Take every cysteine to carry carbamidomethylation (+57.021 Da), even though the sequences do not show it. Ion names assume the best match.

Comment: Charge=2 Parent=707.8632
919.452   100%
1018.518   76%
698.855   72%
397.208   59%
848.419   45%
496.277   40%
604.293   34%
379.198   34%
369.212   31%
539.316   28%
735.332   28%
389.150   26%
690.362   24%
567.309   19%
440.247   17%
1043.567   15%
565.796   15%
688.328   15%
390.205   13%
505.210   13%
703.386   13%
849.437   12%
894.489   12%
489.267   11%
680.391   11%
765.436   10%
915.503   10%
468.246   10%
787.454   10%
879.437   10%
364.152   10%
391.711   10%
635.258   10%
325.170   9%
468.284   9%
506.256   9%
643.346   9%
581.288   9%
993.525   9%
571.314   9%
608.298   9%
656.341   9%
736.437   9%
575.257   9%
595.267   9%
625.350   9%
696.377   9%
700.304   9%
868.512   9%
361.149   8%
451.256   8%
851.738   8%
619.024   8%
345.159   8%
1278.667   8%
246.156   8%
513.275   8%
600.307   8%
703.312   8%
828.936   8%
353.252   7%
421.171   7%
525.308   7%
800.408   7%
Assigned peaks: 246.156 y2, 915.503 y7, 1043.567 y8, 513.275 y8-H2O^2+, 698.855 p-H2O^2+
Proposed peptide: HSFQEWLQLAR
Probability: 0.90
Molecular formula: C65H95N19O17 | Precursor mass error: -2.5 ppm | Intensity explained: 10% | Cleavages seen: 3 of 10 | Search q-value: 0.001 | Precursor neutral mass: 1413.712 Da

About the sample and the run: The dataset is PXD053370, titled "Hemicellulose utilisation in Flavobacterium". The sample was prepared from Flavobacterium sp. F52. The sample: strain: DSM2064 (UW101); material: whole cells; medium: minimal A medium with glucose. The enzyme used for digestion was trypsin. Which instrument? Orbitrap Fusion.